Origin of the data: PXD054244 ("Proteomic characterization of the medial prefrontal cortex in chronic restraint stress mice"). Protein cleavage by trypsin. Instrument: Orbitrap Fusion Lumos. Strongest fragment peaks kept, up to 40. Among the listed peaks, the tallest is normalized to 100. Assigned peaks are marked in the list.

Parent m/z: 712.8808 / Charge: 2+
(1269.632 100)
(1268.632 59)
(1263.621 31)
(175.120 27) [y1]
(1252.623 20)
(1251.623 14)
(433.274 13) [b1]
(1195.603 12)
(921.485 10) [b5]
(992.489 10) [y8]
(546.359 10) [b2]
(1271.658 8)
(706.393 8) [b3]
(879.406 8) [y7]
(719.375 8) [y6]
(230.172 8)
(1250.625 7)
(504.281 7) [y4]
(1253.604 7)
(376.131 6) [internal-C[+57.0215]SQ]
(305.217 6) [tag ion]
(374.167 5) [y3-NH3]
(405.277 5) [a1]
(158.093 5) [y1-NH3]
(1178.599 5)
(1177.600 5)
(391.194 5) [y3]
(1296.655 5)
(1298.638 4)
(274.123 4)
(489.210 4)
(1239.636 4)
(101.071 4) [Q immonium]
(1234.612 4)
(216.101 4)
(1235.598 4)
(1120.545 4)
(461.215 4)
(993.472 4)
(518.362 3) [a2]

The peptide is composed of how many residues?
9 residues.

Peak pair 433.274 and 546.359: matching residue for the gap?
The two peaks differ by 113.085; this matches leucine or isoleucine (L/I), residue mass 113.084.

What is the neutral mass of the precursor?
The neutral mass is 1423.747 Da, from (m/z − 1.00728) × 2.

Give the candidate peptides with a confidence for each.
[+304.2071]-QIC[+57.0215]SQLSER (prob. 99%)

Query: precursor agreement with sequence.
The calculated m/z comes out at 712.8780, for an error of +4.0 ppm.